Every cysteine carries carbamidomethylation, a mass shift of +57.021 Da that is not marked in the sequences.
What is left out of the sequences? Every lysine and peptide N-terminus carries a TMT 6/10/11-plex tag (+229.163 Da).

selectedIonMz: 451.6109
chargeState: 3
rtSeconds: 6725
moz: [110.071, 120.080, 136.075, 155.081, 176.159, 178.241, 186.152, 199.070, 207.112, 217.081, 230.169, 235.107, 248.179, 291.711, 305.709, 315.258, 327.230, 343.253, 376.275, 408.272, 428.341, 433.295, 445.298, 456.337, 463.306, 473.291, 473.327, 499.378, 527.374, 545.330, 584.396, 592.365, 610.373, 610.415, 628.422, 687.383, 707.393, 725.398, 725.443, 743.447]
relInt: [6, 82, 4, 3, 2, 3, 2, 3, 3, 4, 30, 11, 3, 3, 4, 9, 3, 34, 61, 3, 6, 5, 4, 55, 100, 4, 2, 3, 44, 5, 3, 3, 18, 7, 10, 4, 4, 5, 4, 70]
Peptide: LLATDFSK 0.99
Modified residues: only the fixed ones
Molecular formula: C57[13C]8H107N11[15N]2O17
Protein: Protein AMBP (AMBP, E1CJT2)
Taxon: Felis catus
Stretches of unproven order: none
Assigned peaks: 376.275 [y1], 463.306 [y2], 610.373 [y3], 725.398 [y4], 343.253 [b1], 456.337 [b2], 527.374 [b3], 628.422 [b4], 743.447 [b5], 445.298 [y2-H2O], 592.365 [y3-H2O], 707.393 [y4-H2O], 610.415 [b4-H2O], 725.443 [b5-H2O], 315.258 [a1], 428.341 [a2], 499.378 [a3], 199.070 [TD-H2O internal], 207.112 [FS-CO internal], 217.081 [TD internal], 235.107 [FS internal], 120.080 [immonium F], 230.169 [intact tag]

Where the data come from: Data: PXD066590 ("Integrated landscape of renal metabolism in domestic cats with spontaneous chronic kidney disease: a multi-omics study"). Sample source (organism): Felis catus. The sample: material: kidney cortex. Enzyme used for proteolysis: trypsin. Instrument of acquisition: Orbitrap Fusion Lumos.